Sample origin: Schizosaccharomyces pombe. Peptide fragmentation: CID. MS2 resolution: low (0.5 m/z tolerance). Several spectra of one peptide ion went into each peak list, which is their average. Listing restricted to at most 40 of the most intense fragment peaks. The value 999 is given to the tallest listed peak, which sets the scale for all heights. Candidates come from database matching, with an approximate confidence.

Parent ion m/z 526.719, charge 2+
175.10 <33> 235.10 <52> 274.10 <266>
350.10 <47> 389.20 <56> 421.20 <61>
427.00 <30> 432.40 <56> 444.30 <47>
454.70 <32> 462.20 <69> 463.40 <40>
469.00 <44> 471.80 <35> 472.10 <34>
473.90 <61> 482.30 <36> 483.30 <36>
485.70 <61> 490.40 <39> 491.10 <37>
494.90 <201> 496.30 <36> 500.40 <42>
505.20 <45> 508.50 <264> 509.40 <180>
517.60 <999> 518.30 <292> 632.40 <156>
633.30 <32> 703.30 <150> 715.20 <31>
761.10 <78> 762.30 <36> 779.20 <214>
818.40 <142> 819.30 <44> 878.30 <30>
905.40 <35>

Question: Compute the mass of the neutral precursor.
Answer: That works out to 1051.423 Da: (m/z − 1.00728) × 2.

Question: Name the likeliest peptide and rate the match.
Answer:
1) M[+15.9949]SDADQDVR 0.99

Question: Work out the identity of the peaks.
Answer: 175.10: y1 | 274.10: y2 | 389.20: y3 | 632.40: y5 | 703.30: y6 | 818.40: y7 | 905.40: y8 | 235.10: b2 | 350.10: b3 | 421.20: b4 | 779.20: b7 | 878.30: b8 | 517.60: p-H2O(2+) | 633.30: y5 iso1 | 819.30: y7 iso1

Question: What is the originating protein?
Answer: TATA-binding protein-associated factor mot1 (mot1, O43065), residues 1287 to 1295.

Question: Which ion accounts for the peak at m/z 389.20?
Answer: You are looking at y3 at m/z 389.20, which corresponds to the last 3 residues (DVR), charge 1+.

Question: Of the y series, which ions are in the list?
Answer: y1, y2, y3, y5, y6, y7 and y8.